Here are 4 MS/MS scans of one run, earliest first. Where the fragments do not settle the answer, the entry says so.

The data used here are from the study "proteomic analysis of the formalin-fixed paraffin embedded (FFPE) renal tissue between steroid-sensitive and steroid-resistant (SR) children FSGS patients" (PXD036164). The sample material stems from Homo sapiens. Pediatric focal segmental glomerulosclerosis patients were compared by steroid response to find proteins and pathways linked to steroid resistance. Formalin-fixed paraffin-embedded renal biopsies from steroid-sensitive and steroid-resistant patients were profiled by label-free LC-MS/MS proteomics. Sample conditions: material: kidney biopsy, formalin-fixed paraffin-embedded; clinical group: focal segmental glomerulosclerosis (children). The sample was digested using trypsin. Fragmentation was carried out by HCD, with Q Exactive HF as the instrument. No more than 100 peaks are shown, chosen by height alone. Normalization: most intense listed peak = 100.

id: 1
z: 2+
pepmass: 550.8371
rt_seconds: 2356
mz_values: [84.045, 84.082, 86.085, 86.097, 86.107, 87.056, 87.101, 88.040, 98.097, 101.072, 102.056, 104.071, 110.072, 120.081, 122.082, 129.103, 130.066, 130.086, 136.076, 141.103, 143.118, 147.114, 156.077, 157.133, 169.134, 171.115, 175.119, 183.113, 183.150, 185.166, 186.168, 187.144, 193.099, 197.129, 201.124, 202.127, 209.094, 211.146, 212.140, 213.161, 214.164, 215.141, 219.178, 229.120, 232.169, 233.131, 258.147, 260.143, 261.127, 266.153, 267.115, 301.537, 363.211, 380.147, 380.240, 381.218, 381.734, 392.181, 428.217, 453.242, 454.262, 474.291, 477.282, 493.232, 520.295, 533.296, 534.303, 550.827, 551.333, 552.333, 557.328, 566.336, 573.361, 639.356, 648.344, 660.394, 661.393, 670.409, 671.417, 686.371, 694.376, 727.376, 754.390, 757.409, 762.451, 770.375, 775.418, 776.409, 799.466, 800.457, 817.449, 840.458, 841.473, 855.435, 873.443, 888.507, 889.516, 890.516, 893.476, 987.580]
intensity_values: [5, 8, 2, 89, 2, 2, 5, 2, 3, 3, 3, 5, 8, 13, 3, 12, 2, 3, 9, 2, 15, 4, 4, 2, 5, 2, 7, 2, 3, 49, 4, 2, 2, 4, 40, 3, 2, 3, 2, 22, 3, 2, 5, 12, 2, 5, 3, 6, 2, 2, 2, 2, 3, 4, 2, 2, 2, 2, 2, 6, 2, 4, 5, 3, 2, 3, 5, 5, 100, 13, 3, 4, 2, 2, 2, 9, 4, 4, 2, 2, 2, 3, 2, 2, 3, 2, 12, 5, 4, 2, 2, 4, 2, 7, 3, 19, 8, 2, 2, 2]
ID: LVLDSVK(me)LEA 0.60; else LVLDSVKLE(me)A 0.20
Matched peaks (top candidate): 474.291 is y4 | 573.361 is y5 | 660.394 is y6 | 775.418 is y7 | 888.507 is y8 | 987.580 is y9 | 213.161 is b2 | 757.409 is y7-H2O | 185.166 is a2 | 84.045 is Imm-E-H2O | 86.097 is Imm-L/I | 88.040 is Imm-D | 102.056 is Imm-E | 87.101 is Imm-L/I M+1 | 186.168 is a2 M+1 | 214.164 is b2 M+1 | 661.393 is y6 M+1 | 889.516 is y8 M+1 | 890.516 is y8 M+2

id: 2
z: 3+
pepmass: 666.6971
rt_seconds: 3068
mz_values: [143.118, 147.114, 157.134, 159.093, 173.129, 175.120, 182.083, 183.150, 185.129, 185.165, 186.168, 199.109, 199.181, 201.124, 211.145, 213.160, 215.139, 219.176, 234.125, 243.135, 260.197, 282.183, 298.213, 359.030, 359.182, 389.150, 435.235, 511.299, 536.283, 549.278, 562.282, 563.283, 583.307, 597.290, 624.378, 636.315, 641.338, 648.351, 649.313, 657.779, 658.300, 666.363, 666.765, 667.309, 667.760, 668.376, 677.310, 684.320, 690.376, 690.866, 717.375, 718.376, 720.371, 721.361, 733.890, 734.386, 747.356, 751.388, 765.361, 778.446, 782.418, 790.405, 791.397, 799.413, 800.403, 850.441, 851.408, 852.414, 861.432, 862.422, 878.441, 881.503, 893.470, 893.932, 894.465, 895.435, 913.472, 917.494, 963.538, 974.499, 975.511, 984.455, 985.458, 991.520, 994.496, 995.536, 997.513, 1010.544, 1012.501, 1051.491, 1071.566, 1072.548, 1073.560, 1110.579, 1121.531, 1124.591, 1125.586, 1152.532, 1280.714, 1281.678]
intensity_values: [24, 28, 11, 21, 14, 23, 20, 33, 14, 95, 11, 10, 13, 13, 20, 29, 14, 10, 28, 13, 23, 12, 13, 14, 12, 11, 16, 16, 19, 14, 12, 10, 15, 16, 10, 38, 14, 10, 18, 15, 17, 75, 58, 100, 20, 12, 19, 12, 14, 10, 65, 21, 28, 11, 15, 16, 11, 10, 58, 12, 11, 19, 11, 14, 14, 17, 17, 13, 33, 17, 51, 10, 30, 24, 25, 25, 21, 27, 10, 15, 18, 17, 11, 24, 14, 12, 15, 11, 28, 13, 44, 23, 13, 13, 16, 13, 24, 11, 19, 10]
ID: VISTMSVGIDH(cam)LALDEIK 0.70
Matched peaks: 147.114 is y1 | 260.197 is y2 | 995.536 is y8 | 1110.579 is y9 | 690.376 is y12++ | 733.890 is y13++ | 799.413 is y14++ | 893.470 is y16++ | 213.160 is b2 | 790.405 is y14-H2O++ | 282.183 is b3-H2O | 185.165 is a2 | 186.168 is a2 M+1 | 734.386 is y13++ M+1

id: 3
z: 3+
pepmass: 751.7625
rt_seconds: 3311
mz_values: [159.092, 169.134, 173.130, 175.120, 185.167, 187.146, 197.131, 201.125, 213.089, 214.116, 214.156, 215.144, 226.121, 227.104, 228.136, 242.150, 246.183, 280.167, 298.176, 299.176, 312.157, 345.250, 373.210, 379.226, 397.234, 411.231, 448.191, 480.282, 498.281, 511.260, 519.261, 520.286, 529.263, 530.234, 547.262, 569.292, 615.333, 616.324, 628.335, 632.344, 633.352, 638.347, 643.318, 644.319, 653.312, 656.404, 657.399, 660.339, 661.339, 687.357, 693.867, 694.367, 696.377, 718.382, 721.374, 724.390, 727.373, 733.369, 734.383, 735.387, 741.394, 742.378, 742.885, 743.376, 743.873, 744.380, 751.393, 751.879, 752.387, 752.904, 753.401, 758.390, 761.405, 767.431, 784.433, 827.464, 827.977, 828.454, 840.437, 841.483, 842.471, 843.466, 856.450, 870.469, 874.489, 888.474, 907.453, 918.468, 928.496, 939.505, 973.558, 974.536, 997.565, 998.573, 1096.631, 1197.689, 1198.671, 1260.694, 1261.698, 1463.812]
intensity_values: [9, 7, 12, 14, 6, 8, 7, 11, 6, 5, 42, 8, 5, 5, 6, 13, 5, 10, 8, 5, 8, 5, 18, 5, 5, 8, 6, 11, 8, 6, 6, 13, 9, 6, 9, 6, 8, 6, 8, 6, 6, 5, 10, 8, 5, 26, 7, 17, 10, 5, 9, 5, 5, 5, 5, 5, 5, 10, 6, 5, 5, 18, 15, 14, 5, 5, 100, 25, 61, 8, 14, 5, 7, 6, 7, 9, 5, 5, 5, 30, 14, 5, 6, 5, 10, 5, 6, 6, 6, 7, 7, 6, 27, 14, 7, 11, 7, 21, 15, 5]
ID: FGNEVIPVTVTVK(fo)GQPDVVVK 0.90
Precursor mass error: +10.7 ppm
Bonds covered: 11 of 20
Species: Homo sapiens
Order taken from the database: F1-E4, P7-V8, T9-V10, G14-Q15, P16-V18, V20-K21
Matched peaks: 246.183 is y2 | 345.250 is y3 | 173.130 is y3++ | 656.404 is y6 | 841.483 is y8 | 997.565 is y9 | 1096.631 is y10 | 1197.689 is y11 | 448.191 is b4 | 547.262 is b5 | 660.339 is b6 | 856.450 is b8 | 767.431 is y7-NH3 | 530.234 is b5-NH3 | 643.318 is b6-NH3 | 939.505 is b9-H2O | 519.261 is a5 | 632.344 is a6 | 280.167 is internal PVT-H2O | 298.176 is internal PVT | 312.157 is internal PDV | 644.319 is b6-NH3 M+1 | 661.339 is b6 M+1 | 998.573 is y9 M+1

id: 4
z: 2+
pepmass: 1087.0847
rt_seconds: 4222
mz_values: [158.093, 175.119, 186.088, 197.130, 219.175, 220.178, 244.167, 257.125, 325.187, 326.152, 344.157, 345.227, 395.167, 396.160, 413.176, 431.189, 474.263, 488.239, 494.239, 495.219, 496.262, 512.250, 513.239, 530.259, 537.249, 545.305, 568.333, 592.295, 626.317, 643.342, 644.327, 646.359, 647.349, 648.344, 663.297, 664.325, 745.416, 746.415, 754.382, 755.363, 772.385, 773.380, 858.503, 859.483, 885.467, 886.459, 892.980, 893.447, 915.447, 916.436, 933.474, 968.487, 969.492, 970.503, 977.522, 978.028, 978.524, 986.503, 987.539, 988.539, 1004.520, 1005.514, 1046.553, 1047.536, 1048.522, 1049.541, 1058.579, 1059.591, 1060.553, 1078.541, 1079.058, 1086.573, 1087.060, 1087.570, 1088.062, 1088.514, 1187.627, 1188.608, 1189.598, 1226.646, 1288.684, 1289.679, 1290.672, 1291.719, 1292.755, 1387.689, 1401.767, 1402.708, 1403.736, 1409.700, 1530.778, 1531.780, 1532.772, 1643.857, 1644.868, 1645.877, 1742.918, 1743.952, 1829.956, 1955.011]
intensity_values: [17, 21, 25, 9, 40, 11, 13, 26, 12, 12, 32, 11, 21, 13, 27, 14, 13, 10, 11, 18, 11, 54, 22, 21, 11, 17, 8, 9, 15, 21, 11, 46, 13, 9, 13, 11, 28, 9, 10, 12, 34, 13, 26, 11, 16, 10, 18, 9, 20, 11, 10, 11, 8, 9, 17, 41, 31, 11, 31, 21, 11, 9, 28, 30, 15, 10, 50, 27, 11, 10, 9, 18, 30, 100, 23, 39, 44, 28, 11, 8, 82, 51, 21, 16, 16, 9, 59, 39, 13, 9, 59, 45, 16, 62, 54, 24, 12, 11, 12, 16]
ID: (cam)-GAASSVLELTEAELVTAEAVR 0.60
Matched peaks: 175.119 is y1 | 345.227 is y3 | 474.263 is y4 | 545.305 is y5 | 646.359 is y6 | 745.416 is y7 | 858.503 is y8 | 987.539 is y9 | 1058.579 is y10 | 1187.627 is y11 | 1288.684 is y12 | 1401.767 is y13 | 1530.778 is y14 | 1643.857 is y15 | 1829.956 is y17 | 186.088 is b2 | 257.125 is b3 | 344.157 is b4 | 431.189 is b5 | 530.259 is b6 | 643.342 is b7 | 772.385 is b8 | 885.467 is b9 | 986.503 is b10 | 970.503 is y9-NH3 | 326.152 is b4-H2O | 413.176 is b5-H2O | 512.250 is b6-H2O | 754.382 is b8-H2O | 968.487 is b10-H2O | 158.093 is a2 | 1078.541 is prec-NH3++ | 746.415 is y7 M+1 | 969.492 is b10-H2O M+1 | 988.539 is y9 M+1 | 1059.591 is y10 M+1 | 1289.679 is y12 M+1 | 1290.672 is y12 M+2 | 1531.780 is y14 M+1 | 1532.772 is y14 M+2 | 1644.868 is y15 M+1 | 1645.877 is y15 M+2